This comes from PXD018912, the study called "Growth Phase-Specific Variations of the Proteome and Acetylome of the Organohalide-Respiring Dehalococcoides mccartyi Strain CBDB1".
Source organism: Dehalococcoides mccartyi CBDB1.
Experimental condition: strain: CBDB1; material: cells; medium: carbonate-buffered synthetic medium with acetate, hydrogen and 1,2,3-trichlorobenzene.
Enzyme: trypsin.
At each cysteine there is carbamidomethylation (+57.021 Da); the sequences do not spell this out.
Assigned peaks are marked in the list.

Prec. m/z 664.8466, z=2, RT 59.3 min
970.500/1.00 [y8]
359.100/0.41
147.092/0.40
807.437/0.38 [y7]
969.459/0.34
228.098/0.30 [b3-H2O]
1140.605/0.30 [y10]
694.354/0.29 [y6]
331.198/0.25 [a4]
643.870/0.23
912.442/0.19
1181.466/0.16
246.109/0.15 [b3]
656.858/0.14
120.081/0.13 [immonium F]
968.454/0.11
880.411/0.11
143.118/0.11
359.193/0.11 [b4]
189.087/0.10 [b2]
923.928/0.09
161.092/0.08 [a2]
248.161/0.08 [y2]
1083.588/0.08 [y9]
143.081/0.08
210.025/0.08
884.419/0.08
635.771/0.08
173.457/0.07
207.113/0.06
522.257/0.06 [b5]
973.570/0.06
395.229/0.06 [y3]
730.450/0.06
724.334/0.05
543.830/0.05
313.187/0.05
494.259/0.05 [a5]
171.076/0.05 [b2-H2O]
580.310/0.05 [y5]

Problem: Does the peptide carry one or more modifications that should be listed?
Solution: Negative.

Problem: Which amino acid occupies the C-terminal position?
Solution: Lysine, symbol K.

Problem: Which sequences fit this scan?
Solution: {"STGIYLNNAFTK": "99%"}

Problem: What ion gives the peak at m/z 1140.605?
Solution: m/z 1140.605 = y10; the last 10 residues (GIYLNNAFTK), charge 1+.